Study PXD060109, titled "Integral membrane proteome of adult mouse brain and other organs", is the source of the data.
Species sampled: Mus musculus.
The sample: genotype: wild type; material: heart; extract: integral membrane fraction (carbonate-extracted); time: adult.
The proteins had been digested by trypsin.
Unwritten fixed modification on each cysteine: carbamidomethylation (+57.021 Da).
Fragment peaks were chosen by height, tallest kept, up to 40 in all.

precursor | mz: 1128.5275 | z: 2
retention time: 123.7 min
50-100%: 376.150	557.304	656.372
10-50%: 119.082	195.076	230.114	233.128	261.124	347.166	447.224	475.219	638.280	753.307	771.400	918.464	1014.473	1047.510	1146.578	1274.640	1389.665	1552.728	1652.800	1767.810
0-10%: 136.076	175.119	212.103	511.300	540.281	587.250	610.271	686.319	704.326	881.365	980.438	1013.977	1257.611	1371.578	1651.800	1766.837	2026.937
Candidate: TQPYDVYDQVEFDVPIGS[Formyl]R, 0.85
Mods: formylation on S18
Formula: C101H146N24O35
Intensity explained: 84%
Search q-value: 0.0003
From protein: NADH dehydrogenase [ubiquinone] iron-sulfur protein 2, mitochondrial (Ndufs2, Q91WD5)
Protein's organism: Mus musculus
Precursor neutral mass: 2255.040 Da
Stretches of unproven order: T1-Q2, P3-Y4, P15-I16, G17-S18
Peaks accounted for: 136.076 immonium Y, 175.119 y1, 212.103 b2-H2O, 230.114 b2, 233.128 PY-CO internal, 261.124 PY internal, 347.166 y3, 376.150 PYD internal, 475.219 PYDV internal, 540.281 y5-NH3, 557.304 y5, 587.250 b5-H2O, 638.280 PYDVY internal, 656.372 y6, 686.319 b6-H2O, 704.326 b6, 753.307 PYDVYD internal, 771.400 y7, 918.464 y8, 1013.977 y17^2, 1047.510 y9, 1146.578 y10, 1257.611 y11-NH3, 1274.640 y11, 1389.665 y12, 1552.728 y13, 1651.800 y14, 1652.800 y14 M+1, 1766.837 y15, 2026.937 y17